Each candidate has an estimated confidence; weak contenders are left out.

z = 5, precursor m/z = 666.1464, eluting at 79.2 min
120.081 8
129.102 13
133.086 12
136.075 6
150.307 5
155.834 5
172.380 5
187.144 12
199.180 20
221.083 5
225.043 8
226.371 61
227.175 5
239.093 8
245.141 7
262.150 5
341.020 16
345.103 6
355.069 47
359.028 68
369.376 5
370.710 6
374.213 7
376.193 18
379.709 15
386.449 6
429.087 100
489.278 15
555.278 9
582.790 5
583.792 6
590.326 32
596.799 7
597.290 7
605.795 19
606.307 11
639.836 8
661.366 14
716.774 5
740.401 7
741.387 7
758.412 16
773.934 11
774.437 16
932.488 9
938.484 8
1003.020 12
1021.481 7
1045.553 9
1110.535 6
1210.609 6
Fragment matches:
262.150: y2
376.193: y3
489.278: y4
245.141: y4(2+)
590.326: y5
661.366: y6
758.412: y7
379.709: y7(2+)
932.488: y9
1045.553: y10
773.934: y14(2+)
227.175: b2
938.484: b8
555.278: b10(2+)
1210.609: b11
605.795: b11(2+)
740.401: y7-18
741.387: y7-17
370.710: y7-18(2+)
596.799: b11-18(2+)
597.290: b11-17(2+)
199.180: a2
345.103: int(DND)
374.213: int(IM(ox)L)
120.081: imm. F
774.437: y14(2+) isotope
Candidates:
1. IITHPNFN(deam)GNTLDNDIM(ox)LIKLSSPATLNSR 70%
2. IITHPN(deam)FNGNTLDNDIM(ox)LIKLSSPATLNSR 10%
Precursor neutral mass: 3325.696 Da

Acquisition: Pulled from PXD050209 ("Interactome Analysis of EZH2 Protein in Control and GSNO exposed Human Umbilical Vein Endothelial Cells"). The material is from Homo sapiens. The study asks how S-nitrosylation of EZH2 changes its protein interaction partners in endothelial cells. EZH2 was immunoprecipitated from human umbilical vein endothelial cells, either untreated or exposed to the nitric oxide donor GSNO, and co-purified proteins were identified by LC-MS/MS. Sample conditions: strain: HUVEC; material: endothelial cell lysate; extract: EZH2 immunoprecipitate. Protein digestion was performed with trypsin. Acquired on Orbitrap Exploris 240 with HCD.